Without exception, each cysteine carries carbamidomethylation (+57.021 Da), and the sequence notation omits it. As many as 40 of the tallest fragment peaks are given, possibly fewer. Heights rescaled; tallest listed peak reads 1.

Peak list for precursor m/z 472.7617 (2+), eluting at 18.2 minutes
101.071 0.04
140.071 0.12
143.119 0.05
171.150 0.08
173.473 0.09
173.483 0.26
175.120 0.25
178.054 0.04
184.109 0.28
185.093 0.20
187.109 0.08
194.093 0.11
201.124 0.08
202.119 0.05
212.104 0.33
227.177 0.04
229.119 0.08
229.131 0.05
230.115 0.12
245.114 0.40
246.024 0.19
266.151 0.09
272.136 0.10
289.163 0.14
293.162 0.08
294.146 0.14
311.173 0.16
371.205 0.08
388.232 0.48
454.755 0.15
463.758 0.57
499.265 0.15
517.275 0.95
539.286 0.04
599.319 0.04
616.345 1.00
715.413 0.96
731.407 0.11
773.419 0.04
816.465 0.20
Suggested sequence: QTVVEVNR 99%
Explained intensity: 69%; Backbone bonds with an ion: 7 of 7; Protein's organism: Nitratidesulfovibrio vulgaris; Measured neutral mass: 943.509 Da
Marked peaks:
y1 175.120
y2 289.163
y3 388.232
y4 517.275
y5 616.345
y6 715.413
y7 816.465
b2 230.115
y2-NH3 272.136
y3-NH3 371.205
y4-H2O 499.265
y5-NH3 599.319
b2-H2O 212.104
b3-H2O 311.173
b5-H2O 539.286
a1 101.071
a2 202.119
parent-H2O^2+ 463.758
int TV 201.124
int VE 229.119

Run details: Sample source (organism): Nitratidesulfovibrio vulgaris str. Hildenborough. Recorded for this sample: strain: Hildenborough DSM 644; material: whole cell pellet; treatment: no sulfamethoxazole; dose: 0 µM; medium: hydrogen, acetate, sulfate; time: day 31, late stationary phase; extract: tryptic digest of crude extract. Digest: trypsin. The peptide ions were fragmented by HCD; the mass spectrometer was Orbitrap Fusion.